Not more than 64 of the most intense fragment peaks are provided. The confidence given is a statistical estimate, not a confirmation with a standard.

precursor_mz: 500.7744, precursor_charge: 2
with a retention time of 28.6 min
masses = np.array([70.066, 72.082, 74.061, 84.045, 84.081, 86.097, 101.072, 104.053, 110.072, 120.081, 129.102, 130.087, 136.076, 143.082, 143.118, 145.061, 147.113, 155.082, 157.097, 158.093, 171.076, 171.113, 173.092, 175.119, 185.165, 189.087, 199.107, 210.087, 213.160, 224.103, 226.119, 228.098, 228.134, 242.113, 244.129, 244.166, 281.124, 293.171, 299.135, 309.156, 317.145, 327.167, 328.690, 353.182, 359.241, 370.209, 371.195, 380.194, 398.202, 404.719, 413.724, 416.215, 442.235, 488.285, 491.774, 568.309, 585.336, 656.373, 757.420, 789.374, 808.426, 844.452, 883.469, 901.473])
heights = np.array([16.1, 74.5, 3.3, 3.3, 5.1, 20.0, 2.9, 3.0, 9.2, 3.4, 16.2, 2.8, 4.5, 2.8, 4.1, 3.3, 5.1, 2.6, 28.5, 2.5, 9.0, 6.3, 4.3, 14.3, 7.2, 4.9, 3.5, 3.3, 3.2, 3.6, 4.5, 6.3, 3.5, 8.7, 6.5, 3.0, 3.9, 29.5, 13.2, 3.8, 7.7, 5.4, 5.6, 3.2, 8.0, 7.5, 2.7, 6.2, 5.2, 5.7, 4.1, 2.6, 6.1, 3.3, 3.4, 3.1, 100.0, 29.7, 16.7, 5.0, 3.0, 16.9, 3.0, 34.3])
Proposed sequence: VGSTAPQ(+0.98)ALR
How sure: 98%
Modifications: deamidation on Q7; Formula: C42H73N13O15; Precursor error: -0.7 ppm; Share of listed intensity explained: 79%; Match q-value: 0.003; Measured neutral mass: 999.534 Da
Labelled peaks:
* 175.119 = y(1) +R
* 359.241 = y(3) +AL
* 488.285 = y(4) +Q(+0.98)
* 585.336 = y(5) +P
* 293.171 = y(5)++
* 656.373 = y(6) +A
* 328.690 = y(6)++
* 757.420 = y(7) +T
* 844.452 = y(8) +S
* 901.473 = y(9) +G
* 157.097 = b(2) +VG
* 244.129 = b(3) +S
* 416.215 = b(5) +TA
* 158.093 = y(1)-NH3
* 568.309 = y(5)-NH3
* 370.209 = y(7)-H2O++
* 413.724 = y(8)-H2O++
* 883.469 = y(9)-H2O
* 442.235 = y(9)-H2O++
* 226.119 = b(3)-H2O
* 327.167 = b(4)-H2O
* 398.202 = b(5)-H2O
* 808.426 = b(9)-H2O
* 129.102 = a(2)
* 491.774 = precursor-H2O++
* 145.061 = internal GS
* 155.082 = internal TA-H2O
* 171.076 = internal ST-H2O
* 173.092 = internal TA
* 189.087 = internal ST
* 317.145 = internal GSTA
* 70.066 = Imm-P
* 72.082 = Imm-V
* 74.061 = Imm-T
* 86.097 = Imm-L/I

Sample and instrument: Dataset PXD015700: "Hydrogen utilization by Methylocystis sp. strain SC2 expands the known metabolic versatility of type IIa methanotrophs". The sample was obtained from Methylocystis hydrogenophila. The protease used was trypsin. Analysis was carried out on Q Exactive.